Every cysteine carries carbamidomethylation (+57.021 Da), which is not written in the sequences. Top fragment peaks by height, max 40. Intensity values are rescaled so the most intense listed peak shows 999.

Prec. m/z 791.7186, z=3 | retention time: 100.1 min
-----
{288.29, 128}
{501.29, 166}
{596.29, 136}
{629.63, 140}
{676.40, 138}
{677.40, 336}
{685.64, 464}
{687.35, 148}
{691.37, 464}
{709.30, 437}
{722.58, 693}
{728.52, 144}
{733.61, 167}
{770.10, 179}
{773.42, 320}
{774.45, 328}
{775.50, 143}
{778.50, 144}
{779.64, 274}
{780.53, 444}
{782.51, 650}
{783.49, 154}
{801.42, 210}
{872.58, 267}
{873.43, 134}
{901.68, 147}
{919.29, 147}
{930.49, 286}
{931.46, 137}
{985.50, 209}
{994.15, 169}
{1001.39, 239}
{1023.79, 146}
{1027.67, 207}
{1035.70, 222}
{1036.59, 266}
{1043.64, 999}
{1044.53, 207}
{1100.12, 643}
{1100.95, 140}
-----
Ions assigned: 288.29 -> y2, 687.35 -> y6, 801.42 -> y7, 930.49 -> y8, 1001.39 -> y9, 691.37 -> y19^3+, 722.58 -> b13^2+, 901.68 -> b16^2+, 994.15 -> b18^2+, 1043.64 -> b19^2+, 1100.12 -> b20^2+, 596.29 -> b5-H2O, 501.29 -> y4 or b4, 931.46 -> y8 M+1
Sequence: [Acetyl]-MEPTLKPASNFNAENDANVLR [99%]
Modifications: acetylation on the N-terminus
Calculated mass: 2372.1431 Da
Mass error: -3.8 ppm
Matched intensity: 42%
Cleavages seen: 9 of 20
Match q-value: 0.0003
Precursor neutral mass: 2372.134 Da
Stretches of unproven order: M1-E2, P3-N12, A17-N18

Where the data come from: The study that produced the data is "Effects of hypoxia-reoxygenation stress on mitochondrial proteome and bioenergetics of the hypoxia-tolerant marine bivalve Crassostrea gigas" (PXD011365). This one is from Magallana gigas. Gill mitochondria isolated; total proteins separated by 1D PAGE and in-gel trypsin digested (LTQ Orbitrap Classic), or phosphoproteins enriched with Pro-Q Diamond, short 1D PAGE cleanup, in-gel digestion, StageTips; C18 nanoLC, data-dependent CID MS/MS on LTQ Orbitrap Velos. The proteins had been digested by trypsin. How were the ions fragmented? By CID. Fragment m/z values are accurate only to about 0.5.